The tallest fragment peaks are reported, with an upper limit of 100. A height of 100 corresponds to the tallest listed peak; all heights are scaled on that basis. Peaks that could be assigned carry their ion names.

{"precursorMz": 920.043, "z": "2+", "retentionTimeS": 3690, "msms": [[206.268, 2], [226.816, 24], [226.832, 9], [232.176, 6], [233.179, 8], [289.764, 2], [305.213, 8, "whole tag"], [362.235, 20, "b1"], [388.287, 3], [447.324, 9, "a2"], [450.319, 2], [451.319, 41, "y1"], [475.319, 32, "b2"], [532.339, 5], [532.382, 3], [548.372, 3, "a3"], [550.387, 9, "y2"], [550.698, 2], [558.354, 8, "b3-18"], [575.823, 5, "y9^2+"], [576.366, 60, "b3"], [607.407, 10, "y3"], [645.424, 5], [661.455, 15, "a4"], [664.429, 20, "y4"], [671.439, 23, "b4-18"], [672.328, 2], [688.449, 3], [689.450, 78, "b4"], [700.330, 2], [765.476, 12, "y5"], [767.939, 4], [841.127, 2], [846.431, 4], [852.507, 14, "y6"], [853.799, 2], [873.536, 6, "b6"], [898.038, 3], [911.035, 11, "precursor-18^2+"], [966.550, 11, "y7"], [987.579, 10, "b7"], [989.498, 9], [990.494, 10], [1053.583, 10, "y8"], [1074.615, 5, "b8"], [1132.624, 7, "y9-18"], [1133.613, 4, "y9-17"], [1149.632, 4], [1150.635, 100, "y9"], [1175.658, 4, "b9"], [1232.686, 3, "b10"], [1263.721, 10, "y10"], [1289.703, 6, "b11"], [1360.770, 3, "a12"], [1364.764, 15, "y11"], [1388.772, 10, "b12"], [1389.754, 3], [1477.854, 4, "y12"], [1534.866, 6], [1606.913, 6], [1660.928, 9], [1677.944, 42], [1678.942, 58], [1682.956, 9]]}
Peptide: (tmtpro)-GITLPSNSTGGVK(tmtpro) - very strong
Modifications: a TMTpro tag on the N-terminus and a TMTpro tag on K13
Theoretical neutral mass: 1838.0759 Da
Intensity explained: 70%
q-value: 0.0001
Residues whose order the peaks leave open: none

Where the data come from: Protease used: trypsin. Acquired on Orbitrap Fusion Lumos.